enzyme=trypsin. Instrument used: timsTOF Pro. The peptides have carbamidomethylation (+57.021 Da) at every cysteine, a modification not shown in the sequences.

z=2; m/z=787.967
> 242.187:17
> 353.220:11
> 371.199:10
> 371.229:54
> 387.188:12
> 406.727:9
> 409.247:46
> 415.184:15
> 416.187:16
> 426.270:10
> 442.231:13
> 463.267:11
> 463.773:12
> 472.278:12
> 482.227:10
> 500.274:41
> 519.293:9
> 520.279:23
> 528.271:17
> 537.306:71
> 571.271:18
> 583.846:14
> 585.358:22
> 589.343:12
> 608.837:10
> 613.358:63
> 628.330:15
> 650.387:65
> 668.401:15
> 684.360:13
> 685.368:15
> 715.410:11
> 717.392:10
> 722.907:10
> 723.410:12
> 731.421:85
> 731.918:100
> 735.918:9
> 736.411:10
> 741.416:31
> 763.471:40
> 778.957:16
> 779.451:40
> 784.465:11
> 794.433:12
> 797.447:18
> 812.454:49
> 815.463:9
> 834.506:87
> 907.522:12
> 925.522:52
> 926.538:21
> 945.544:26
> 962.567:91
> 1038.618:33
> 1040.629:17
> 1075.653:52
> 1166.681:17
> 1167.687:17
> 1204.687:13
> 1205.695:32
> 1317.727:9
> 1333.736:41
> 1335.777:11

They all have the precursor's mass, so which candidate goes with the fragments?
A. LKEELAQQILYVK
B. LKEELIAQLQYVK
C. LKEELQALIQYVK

C, that is, LKEELQALIQYVK.

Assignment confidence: 0.99
Explained peaks: b2 (242.187) | b3-H2O (353.220) | b3 (371.229) | int KEE (387.188) | b7²⁺ (406.727) | y3 (409.247) | int LQAL (426.270) | int ELQA (442.231) | b8²⁺ (463.267) | b8²⁺ iso1 (463.773) | a4 (472.278) | b4 (500.274) | y4-H2O (519.293) | y4-NH3 (520.279) | y4 (537.306) | b10²⁺ (583.846) | a5 (585.358) | b5 (613.358) | y5 (650.387) | y12-NH3²⁺ (722.907) | b6-H2O (723.410) | y12²⁺ (731.421) | y12²⁺ iso1 (731.918) | b6 (741.416) | y6 (763.471) | parent-H2O²⁺ (778.957) | parent-NH3²⁺ (779.451) | b7-H2O (794.433) | b7 (812.454) | y7 (834.506) | b8-H2O (907.522) | y8-NH3 (945.544) | y8 (962.567) | b9 (1038.618) | y9 (1075.653) | b10 (1166.681) | b10 iso1 (1167.687) | y10 (1204.687) | y11 (1333.736)